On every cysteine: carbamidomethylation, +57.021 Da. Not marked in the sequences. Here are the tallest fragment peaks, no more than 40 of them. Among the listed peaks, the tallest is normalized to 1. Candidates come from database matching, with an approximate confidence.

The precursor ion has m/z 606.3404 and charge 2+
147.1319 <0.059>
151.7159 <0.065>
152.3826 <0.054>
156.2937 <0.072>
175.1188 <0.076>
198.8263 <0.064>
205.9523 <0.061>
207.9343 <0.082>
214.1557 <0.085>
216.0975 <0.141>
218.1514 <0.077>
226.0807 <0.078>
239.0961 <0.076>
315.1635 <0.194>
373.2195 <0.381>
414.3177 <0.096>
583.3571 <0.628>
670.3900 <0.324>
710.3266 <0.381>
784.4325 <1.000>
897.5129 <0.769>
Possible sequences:
  VSQLNSPLPTR: firm
Elemental formula: C52H90N16O17
Mass error: -0.6 ppm
Share of listed intensity explained: 74%
Cleavages seen: 6 of 10
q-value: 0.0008
Assigned peaks:
175.1188,y1
373.2195,y3
583.3571,y5
670.3900,y6
784.4325,y7
897.5129,y8
315.1635,b3
216.0975,internal SQ

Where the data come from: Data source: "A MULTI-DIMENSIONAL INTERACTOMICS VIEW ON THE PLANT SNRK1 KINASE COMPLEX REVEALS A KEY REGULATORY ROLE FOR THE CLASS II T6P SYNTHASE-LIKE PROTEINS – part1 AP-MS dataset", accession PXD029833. This sample is of Arabidopsis thaliana origin. For digestion, trypsin was used.